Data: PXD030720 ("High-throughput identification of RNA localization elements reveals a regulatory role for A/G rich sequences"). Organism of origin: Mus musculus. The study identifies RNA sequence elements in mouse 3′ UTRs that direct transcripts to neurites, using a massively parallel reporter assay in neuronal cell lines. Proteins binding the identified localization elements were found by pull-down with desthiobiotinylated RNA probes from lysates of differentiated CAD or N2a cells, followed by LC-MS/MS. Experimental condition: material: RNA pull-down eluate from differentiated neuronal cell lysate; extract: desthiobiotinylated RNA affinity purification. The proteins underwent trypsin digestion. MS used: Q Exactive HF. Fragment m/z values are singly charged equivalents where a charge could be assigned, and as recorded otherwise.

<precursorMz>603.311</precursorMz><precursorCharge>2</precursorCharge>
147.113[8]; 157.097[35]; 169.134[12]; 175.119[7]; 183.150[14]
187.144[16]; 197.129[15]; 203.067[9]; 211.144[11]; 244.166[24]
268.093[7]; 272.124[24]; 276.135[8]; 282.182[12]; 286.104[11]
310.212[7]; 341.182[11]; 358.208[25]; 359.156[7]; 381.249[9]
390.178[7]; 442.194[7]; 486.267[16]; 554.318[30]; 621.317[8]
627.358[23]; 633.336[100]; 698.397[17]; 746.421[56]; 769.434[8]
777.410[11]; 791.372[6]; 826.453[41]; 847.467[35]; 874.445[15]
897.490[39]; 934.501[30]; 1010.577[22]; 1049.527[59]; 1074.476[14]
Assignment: GVDSTIFQNPK [confident]
Modified residues: none
Matched intensity: 56%
Cleavages seen: 9 of 10
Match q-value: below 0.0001
Taxon: Mus musculus
Neutral mass: 1204.607 Da
Identified fragments: 147.113 -> y1 | 244.166 -> y2 | 358.208 -> y3 | 486.267 -> y4 | 633.336 -> y5 | 746.421 -> y6 | 847.467 -> y7 | 934.501 -> y8 | 1049.527 -> y9 | 157.097 -> b2 | 272.124 -> b3 | 359.156 -> b4 | 341.182 -> y3-NH3 | 442.194 -> b5-H2O | 203.067 -> int. DS | 276.135 -> int. FQ | 390.178 -> int. FQN